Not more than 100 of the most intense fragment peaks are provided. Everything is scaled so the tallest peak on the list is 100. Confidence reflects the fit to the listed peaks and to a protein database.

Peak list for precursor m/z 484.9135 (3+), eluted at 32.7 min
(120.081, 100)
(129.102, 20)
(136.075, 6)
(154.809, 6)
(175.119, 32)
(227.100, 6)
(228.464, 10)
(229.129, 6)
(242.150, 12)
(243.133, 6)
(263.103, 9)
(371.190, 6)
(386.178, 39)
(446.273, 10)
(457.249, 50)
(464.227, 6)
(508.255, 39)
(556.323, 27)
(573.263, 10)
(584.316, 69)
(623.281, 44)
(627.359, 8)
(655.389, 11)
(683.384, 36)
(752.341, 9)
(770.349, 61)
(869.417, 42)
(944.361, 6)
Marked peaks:
ion	m/z
immonium F	120.081
y1	175.119
int. FD	263.103
b3	386.178
y4	508.255
a5	556.323
b5	584.316
y5	623.281
a6	655.389
b6	683.384
y6-H2O	752.341
y6	770.349
y7	869.417
Peptide call: RDNVVVFDTTMR (prob. 99%)
Modified residues: none | Elemental formula: C61H101N19O20S | Calculated monoisotopic mass: 1451.7191 Da | Protein match: 2-isopropylmalate synthase (leuA, B8H607) | Precursor neutral mass: 1451.719 Da | Order taken from the database: R1-N3, T9-M11

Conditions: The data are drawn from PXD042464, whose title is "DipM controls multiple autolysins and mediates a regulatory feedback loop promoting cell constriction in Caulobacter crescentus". The sample originates from Caulobacter vibrioides. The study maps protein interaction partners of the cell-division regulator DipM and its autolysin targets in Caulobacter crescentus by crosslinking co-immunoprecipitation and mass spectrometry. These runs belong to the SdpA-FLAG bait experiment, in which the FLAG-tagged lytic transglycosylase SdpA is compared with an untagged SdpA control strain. The sample: strain: NA1000 derivative; material: cells; extract: anti-FLAG co-immunoprecipitation after formaldehyde crosslinking. Protease used: trypsin. These are HCD spectra acquired on Q Exactive Plus.